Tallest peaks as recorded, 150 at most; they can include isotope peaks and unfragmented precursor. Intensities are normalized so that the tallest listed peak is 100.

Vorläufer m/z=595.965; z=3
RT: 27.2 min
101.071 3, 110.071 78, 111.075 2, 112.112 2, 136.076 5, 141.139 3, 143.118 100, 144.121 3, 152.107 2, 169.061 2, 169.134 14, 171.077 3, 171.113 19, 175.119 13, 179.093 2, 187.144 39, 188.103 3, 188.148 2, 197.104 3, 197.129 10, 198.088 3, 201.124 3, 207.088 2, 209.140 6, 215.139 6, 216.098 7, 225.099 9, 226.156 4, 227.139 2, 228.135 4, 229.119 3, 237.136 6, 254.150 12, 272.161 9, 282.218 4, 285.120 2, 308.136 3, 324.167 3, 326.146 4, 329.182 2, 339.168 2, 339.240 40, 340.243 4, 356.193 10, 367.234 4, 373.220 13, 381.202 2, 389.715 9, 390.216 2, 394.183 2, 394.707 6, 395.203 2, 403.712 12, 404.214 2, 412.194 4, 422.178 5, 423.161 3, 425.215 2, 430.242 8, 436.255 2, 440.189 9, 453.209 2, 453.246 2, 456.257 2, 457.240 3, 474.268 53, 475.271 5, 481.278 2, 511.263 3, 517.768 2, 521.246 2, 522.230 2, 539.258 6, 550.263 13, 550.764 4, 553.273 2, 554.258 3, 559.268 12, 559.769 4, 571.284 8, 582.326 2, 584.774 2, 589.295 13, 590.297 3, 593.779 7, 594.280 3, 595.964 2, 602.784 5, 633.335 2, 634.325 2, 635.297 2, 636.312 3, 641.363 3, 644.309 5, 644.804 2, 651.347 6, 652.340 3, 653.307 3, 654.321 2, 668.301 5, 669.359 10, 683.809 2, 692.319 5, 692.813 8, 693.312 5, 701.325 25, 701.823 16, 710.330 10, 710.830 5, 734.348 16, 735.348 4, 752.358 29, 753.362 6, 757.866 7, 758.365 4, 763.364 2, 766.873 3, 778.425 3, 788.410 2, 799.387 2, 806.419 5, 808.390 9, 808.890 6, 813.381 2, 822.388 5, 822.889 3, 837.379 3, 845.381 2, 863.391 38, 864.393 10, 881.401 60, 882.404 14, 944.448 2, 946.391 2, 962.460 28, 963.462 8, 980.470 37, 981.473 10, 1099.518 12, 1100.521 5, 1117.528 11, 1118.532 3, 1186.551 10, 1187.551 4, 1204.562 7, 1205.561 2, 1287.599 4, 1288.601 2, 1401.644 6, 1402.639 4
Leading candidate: GITINT(-h2o)SHVEYDTPTR
ID confidence: moderate
Runners-up: GITINTS(-h2o)HVEYDTPTR [very weak]
Too few site-determining ions to place the modification firmly.
Fragment annotation (top candidate):
y1: 175.119
y3: 373.220
y4: 474.268
y5: 589.295
y6: 752.358
y7: 881.401
y8: 980.470
y9: 1117.528
y9²⁺: 559.268
y10: 1204.562
y10²⁺: 602.784
y11: 1287.599
y11²⁺: 644.309
y12: 1401.644
y12²⁺: 701.325
y13²⁺: 757.866
y14²⁺: 808.390
b2: 171.113
b3: 272.161
b6: 582.326
b7: 669.359
b8: 806.419
b8²⁺: 403.712
b9²⁺: 453.246
b10²⁺: 517.768
y3-NH3: 356.193
y4-H2O: 456.257
y4-NH3: 457.240
y5-H2O: 571.284
y6-H2O: 734.348
y7-H2O: 863.391
y8-H2O: 962.460
y9-H2O: 1099.518
y9-H2O²⁺: 550.263
y10-H2O: 1186.551
y10-H2O²⁺: 593.779
y11-H2O²⁺: 635.297
y12-H2O²⁺: 692.319
y12-NH3²⁺: 692.813
y14-H2O²⁺: 799.387
b3-H2O: 254.150
b4-H2O: 367.234
b5-H2O: 481.278
b7-H2O: 651.347
b8-H2O: 788.410
b8-H2O²⁺: 394.707
b8-NH3²⁺: 395.203
a2: 143.118
a7: 641.363
a8: 778.425
parent³⁺: 595.964
int T(-h2o)S: 171.077
int IT-CO: 187.144
int SH-CO: 197.104
int IT-H2O: 197.129
int NT(-h2o): 198.088
int VE-CO: 201.124
int SH-H2O: 207.088
int HV-CO: 209.140
int IT: 215.139
int SH: 225.099
int IN: 228.135
int VE: 229.119
int HV: 237.136
int NT(-h2o)S: 285.120
int T(-h2o)SH: 308.136
int SHV: 324.167
int TIN: 329.182
int NT(-h2o)SH: 422.178
int SHVE: 453.209
imm. H: 110.071
imm. Y: 136.076
imm. H 13C: 111.075
a2 13C: 144.121
int IT-CO 13C: 188.148
b8²⁺ 13C: 404.214
y4 13C: 475.271
y9-H2O²⁺ 13C: 550.764
y9²⁺ 13C: 559.769
y5 13C: 590.297
y10-H2O²⁺ 13C: 594.280
y11²⁺ 13C: 644.804
y12-NH3²⁺ 13C: 693.312
y12²⁺ 13C: 701.823
y6-H2O 13C: 735.348
y6 13C: 753.362
y13²⁺ 13C: 758.365
y14²⁺ 13C: 808.890
y7-H2O 13C: 864.393
y7 13C: 882.404
y8-H2O 13C: 963.462
y8 13C: 981.473
y9-H2O 13C: 1100.521
y9 13C: 1118.532
y10-H2O 13C: 1187.551
y10 13C: 1205.561
y11 13C: 1288.601
y12 13C: 1402.639

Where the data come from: Proteins were proteolysed with trypsin. Frag. method: HCD.